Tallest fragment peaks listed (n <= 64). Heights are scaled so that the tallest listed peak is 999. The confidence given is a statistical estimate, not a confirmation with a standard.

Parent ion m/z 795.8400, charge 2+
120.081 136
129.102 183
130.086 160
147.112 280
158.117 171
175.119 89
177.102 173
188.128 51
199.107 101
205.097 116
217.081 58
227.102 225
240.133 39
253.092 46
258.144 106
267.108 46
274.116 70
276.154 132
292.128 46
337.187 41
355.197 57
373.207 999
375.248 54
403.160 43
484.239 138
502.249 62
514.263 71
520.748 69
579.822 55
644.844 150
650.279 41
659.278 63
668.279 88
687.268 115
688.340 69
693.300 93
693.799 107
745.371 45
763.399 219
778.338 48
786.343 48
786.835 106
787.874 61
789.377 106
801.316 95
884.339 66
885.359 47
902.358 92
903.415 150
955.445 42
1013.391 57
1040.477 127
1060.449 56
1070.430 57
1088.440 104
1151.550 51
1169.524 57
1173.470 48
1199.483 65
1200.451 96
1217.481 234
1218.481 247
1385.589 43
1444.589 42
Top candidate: GFSEEHNTWEPEK at M+1, fairly high, 90%
PTMs: none
Monoisotopic mass: 1588.6794 Da
Explained intensity: 76%
Species: Homo sapiens
Precursor neutral mass: 1589.665 Da (M+1 peak)
Order not fixed by the main ion series: G1-F2
Identified fragments: 120.08 is imm F | 129.10 is y1-H2O | 130.09 is y1-NH3 | 147.11 is y1 | 177.10 is a2 | 199.11 is internal EP-CO | 205.10 is b2 | 217.08 is internal SE | 227.10 is internal EP | 258.14 is y2-H2O | 267.11 is internal EH | 274.12 is b3-H2O | 276.15 is y2 | 292.13 is b3 | 355.20 is y3-H2O | 373.21 is y3 | 403.16 is b4-H2O | 484.24 is y4-H2O | 502.25 is y4 | 520.75 is y8 2+ | 659.28 is a6 | 687.27 is b6 | 693.30 is y11 2+ | 693.80 is y11 2+ M+1 | 786.34 is p-H2O 2+ | 786.84 is p-NH3 2+ | 789.38 is y6 | 801.32 is b7 | 902.36 is b8 | 903.42 is y7 | 1040.48 is y8 | 1060.45 is a9 | 1070.43 is b9-H2O | 1088.44 is b9 | 1169.52 is y9 | 1199.48 is b10-H2O | 1200.45 is b10-NH3 | 1217.48 is b10 | 1218.48 is b10 M+1 | 1385.59 is y11

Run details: Source species: Homo sapiens. Sample details: run type: fraction series; strain: HEK293; material: cells; dose: 250 µg peptide; fraction: 03. Proteins were digested with trypsin. Fragmentation: HCD.